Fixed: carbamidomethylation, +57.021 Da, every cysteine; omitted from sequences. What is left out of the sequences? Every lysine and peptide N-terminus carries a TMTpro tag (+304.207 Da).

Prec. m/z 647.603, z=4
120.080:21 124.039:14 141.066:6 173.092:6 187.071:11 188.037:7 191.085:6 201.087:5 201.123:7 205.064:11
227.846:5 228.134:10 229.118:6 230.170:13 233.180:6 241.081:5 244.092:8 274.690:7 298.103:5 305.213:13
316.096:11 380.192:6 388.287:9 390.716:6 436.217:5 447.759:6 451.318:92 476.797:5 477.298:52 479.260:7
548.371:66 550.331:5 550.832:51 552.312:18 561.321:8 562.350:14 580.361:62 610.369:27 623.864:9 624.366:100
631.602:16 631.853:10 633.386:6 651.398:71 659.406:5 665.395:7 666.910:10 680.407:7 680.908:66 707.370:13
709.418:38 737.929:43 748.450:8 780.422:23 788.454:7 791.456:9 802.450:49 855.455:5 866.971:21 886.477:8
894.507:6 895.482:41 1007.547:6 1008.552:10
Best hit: KTDFFIGGEEGM[Oxidation]AEK
Probability: 99%
Runners-up: none
Elemental formula: C97[13C]21H186N20[15N]6O35S | Calculated monoisotopic mass: 2586.3821 Da | Source protein: Nuclear migration protein nudC (NUDC, Q9Y266) | Location: 39-53 | Neutral mass: 2586.383 Da
Peaks accounted for: 624.366 (b5^2) | 451.318 (y1) | 651.398 (y3) | 680.908 (b6^2) | 580.361 (y2) | 477.298 (b3^2) | 550.832 (b4^2) | 802.450 (b9^2) | 737.929 (b8^2) | 895.482 (b11^2) | 709.418 (b7^2) | 780.422 (y4-H2O) | 120.080 (immonium F) | 866.971 (b10^2) | 631.602 (parent-CH4SO^4) | 562.350 (y2-H2O) | 305.213 (intact tag) | 205.064 (GM[Oxidation] internal) | 187.071 (GE internal) | 631.853 (parent-CH4SO^4 M+1) | 228.134 (IGG internal) | 791.456 (y5-CH4SO) | 886.477 (b11-H2O^2) | 244.092 (GGE internal) | 633.386 (y3-H2O) | 390.716 (y4-H2O^2) | 173.092 (AE-CO internal) | 855.455 (y5) | 201.087 (AE internal)

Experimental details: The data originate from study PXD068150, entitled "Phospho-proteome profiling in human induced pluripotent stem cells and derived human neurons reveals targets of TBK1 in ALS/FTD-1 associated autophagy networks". The sample was sourced from Homo sapiens. Conditions of this sample: method: TMTpro 18-plex, Orbitrap HCD MS2. Proteolysis: trypsin. The technique used to fragment the peptides was HCD.